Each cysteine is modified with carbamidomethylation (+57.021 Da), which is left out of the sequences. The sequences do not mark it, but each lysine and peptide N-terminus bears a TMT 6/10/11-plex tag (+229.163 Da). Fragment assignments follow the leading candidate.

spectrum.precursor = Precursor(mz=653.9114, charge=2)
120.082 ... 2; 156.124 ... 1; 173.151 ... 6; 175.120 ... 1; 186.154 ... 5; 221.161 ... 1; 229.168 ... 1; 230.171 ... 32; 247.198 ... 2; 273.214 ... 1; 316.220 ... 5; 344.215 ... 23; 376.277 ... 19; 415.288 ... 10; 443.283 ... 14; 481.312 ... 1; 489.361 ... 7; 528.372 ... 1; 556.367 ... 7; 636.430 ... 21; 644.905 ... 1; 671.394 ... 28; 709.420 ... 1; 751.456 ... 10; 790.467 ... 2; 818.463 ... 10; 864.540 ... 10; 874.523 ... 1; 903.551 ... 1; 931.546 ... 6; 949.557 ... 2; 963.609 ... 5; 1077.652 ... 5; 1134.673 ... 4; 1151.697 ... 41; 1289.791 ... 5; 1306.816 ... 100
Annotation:
376.277,y1 +K
489.361,y2 +L
636.430,y3 +F
751.456,y4 +D
864.540,y5 +L
963.609,y6 +V
344.215,b1 +N
443.283,b2 +V
556.367,b3 +L
671.394,b4 +D
818.463,b5 +F
931.546,b6 +L
316.220,a1
415.288,a2
528.372,a3
790.467,a5
903.551,a6
644.905,precursor-H2O 2+
1306.816,precursor
120.082,Imm-F
230.171,cleaved tag
Leading candidate: NVLDFLK
Assignment confidence: 0.99
Modified residues: only the fixed ones; Calculated monoisotopic mass: 1305.8062 Da; Mass error: +1.6 ppm; Backbone bonds with an ion: 6 of 6; Observed mass: 1305.808 Da; Residues the ladder does not order: none

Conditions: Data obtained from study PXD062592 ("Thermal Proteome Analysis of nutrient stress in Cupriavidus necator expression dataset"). The sample was sourced from Cupriavidus necator H16. Sample conditions: strain: H16; material: cells. Digested with trypsin. Mass spectrometer: Q Exactive. The peak lists were processed by MaxQuant, which moves fragments of known charge to their 1+ m/z.